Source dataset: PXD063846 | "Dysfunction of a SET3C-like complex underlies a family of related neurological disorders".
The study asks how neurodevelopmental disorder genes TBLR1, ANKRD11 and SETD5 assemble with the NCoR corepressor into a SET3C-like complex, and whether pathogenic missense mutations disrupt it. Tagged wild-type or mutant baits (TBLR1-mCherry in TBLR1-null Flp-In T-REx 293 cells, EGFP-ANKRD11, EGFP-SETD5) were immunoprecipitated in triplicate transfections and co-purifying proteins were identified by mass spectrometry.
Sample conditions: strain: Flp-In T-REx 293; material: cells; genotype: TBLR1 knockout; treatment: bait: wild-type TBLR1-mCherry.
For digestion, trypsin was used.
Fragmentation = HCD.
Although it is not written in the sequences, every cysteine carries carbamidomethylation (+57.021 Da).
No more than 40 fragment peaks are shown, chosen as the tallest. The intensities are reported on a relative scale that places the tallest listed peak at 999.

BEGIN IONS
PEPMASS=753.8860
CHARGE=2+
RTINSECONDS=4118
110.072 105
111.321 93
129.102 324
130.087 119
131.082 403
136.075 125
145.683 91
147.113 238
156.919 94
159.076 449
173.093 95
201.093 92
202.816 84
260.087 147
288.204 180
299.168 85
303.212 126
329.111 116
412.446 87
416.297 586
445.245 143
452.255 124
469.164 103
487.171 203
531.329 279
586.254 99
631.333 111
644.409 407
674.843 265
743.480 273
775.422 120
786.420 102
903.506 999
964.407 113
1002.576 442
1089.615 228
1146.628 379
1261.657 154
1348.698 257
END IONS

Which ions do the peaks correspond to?
- y1, 147.113
- y2, 303.212
- y3, 416.297
- y4, 531.329
- y5, 644.409
- y6, 743.480
- y7, 903.506
- y7^2+, 452.255
- y8, 1002.576
- y9, 1089.615
- y10, 1146.628
- y11, 1261.657
- y11^2+, 631.333
- y12, 1348.698
- y12^2+, 674.843
- b2, 159.076
- y1-H2O, 129.102
- y1-NH3, 130.087
- b6-H2O, 487.171
- b7-H2O, 586.254
- a2, 131.082
- int. SDG, 260.087

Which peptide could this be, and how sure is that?
- SASDGSVCVLDLRK - 0.99

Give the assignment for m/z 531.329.
The peak at m/z 531.329 is y4: the last 4 residues (DLRK), charge 1+.

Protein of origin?
F-box-like/WD repeat-containing protein TBL1X (Tbl1x, Q9QXE7), residues 514 to 527; the same sequence is also encoded elsewhere (other genes: 1).